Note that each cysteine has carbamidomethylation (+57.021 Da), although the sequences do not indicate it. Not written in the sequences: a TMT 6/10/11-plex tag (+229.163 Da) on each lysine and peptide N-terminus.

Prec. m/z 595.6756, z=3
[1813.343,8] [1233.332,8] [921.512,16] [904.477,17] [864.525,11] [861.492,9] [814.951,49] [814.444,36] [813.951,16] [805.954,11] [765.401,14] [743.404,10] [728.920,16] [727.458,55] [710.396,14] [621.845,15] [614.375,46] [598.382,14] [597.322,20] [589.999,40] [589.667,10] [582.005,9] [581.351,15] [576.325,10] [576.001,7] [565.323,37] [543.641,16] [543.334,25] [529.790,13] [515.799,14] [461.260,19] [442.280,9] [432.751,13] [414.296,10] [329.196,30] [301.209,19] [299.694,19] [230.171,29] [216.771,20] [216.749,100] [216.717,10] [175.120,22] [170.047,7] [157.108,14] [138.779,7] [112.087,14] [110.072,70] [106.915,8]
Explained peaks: 110.072 imm. H | 112.087 imm. R-17 | 157.108 y1-18 | 175.120 y1 | 230.171 whole tag | 299.694 y5^2+ | 301.209 b1 | 329.196 y3 | 414.296 b2 | 432.751 y7^2+ | 461.260 y8^2+ | 529.790 y9^2+ | 543.334 b3 | 581.351 y5-17 | 589.667 prec-18^3+ | 589.999 prec-17^3+ | 598.382 y5 | 614.375 b4 | 621.845 y11^2+ | 710.396 y6-17 | 727.458 b5 | 728.920 b11^2+ | 805.954 b13^2+ | 864.525 b6 | 904.477 y8-17 | 921.512 y8
Best match: AIEALHGHELRPGR
Match confidence: 99%
PTMs: only the fixed ones | Monoisotopic mass: 1784.0008 Da | Error: +2.3 ppm | Explained intensity: 58% | Bonds covered: 10 of 13 | Species: Rattus norvegicus

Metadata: organism=Rattus norvegicus. Conditions of this sample: material: adenohypophysis; multiplexed conditions: negative control and GnRH (gonadorelin) treated. Peptides were produced with trypsin as the protease. Fragmentation: HCD; instrument: Q Exactive HF.